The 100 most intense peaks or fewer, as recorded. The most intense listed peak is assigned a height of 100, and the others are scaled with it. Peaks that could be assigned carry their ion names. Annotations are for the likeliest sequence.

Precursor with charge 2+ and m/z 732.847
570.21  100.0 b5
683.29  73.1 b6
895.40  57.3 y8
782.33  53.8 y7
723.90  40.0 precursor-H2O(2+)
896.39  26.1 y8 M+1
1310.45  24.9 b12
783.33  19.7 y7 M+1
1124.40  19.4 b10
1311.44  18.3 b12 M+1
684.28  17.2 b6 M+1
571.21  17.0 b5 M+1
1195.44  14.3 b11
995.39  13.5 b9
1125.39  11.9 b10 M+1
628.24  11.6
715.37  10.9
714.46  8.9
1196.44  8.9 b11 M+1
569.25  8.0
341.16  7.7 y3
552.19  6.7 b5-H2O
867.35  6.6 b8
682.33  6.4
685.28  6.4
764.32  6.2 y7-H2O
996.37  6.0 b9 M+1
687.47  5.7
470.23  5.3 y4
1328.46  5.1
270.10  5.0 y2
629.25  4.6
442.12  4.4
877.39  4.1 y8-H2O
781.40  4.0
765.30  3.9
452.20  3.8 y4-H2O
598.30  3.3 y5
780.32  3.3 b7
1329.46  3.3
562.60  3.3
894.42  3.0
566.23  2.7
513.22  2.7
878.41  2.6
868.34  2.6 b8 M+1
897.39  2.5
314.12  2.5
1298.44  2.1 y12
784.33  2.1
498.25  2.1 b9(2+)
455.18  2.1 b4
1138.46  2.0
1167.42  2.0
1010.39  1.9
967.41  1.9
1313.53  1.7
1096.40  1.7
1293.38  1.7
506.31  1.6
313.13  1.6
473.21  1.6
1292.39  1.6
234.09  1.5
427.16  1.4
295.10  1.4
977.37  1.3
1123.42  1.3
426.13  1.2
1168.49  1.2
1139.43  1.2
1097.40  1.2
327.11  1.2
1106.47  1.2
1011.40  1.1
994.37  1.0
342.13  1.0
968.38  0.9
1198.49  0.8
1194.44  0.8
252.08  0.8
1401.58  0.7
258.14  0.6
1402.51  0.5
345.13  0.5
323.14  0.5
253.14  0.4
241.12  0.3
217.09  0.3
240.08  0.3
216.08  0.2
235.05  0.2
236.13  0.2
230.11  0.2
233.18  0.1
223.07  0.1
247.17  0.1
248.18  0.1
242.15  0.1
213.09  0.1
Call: R[Label:13C(6)15N(4)]C[Carbamidomethyl]GADIPSQEADK[Label:13C(6)15N(2)]
Estimated confidence: 99%
Other contenders: none in contention
Mods: a heavy SILAC label on R1, carbamidomethylation on C2 and a heavy SILAC label on K13 | Monoisotopic mass: 1463.6794 Da | Share of listed intensity explained: 80% | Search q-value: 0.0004 | Protein match: Interferon-induced GTP-binding protein Mx2 (MX2, P20592) | Residues: 406-418 | Measured neutral mass: 1463.679 Da

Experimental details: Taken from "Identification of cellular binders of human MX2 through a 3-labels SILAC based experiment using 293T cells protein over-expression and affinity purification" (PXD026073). The sample analysed here came from Homo sapiens. Peptides were generated by digestion with trypsin. Measurements were performed with LTQ Orbitrap Velos as the instrument. The fragment scans are low resolution (about ±0.5 m/z).